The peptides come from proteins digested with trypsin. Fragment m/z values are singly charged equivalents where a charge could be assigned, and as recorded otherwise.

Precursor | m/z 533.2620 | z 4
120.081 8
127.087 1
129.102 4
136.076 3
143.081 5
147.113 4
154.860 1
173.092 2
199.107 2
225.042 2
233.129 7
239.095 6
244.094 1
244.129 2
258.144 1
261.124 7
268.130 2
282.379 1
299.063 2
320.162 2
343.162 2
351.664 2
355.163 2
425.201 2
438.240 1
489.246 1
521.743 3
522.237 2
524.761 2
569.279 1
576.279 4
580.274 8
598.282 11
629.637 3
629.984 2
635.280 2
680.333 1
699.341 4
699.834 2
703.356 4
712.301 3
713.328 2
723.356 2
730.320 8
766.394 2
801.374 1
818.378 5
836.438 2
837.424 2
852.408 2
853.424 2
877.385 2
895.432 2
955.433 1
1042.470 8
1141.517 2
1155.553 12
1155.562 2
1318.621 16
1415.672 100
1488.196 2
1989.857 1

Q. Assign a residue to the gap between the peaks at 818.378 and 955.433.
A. The gap comes to 137.055. The residue that fits is histidine (H), residue mass 137.059.

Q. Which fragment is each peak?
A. 1415.672: y11 | 1318.621: y10 | 1155.553: y9 | 598.282: b7-H2O | 1042.470: y8 | 233.129: PY-CO internal | 261.124: PY internal | 818.378: y6 | 143.081: b2 | 147.113: y1 | 129.102: y1-H2O | 703.356: y5 | 699.341: y11-H2O 2+ | 521.743: y8 2+ | 136.076: Imm-Y | 629.637: y16 3+ | 173.092: AT internal | 699.834: y11-NH3 2+ | 244.129: b3 | 895.432: y15 2+ | 713.328: PYLSHD internal | 199.107: TP internal | 955.433: y7 | 801.374: y13 2+ | 258.144: y2-NH3 | 438.240: y3 | 569.279: y9-H2O 2+

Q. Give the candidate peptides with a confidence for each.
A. AATPSTSVPYLSHDHQYQK (confidence 0.99)